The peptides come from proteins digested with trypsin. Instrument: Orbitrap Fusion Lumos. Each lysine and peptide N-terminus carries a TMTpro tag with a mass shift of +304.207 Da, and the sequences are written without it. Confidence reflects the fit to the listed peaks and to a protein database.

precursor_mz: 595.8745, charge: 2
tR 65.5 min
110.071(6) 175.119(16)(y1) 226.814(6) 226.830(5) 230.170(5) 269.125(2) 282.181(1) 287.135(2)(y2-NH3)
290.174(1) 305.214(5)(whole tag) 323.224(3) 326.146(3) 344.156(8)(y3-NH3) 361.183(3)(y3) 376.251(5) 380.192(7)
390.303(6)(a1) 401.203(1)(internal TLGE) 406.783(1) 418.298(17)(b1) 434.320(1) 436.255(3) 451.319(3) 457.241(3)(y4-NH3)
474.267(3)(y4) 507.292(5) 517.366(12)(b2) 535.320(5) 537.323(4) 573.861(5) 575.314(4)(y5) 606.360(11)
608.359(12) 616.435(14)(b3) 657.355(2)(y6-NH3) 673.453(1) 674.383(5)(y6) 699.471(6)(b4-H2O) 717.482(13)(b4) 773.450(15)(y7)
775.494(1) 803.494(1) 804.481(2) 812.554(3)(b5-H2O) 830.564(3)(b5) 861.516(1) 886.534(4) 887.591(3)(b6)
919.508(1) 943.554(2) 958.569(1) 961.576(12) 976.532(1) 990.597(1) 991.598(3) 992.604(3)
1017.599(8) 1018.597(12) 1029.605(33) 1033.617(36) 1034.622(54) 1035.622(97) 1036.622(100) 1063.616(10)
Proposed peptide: IVVTLGER
ID confidence: 0.99
PTMs: only the fixed ones; Chemical formula: C47[13C]7H96N12[15N]2O15; Calculated mass: 1189.7355 Da; Error: -0.9 ppm; Matched intensity: 23%; Backbone bonds with an ion: 7 of 7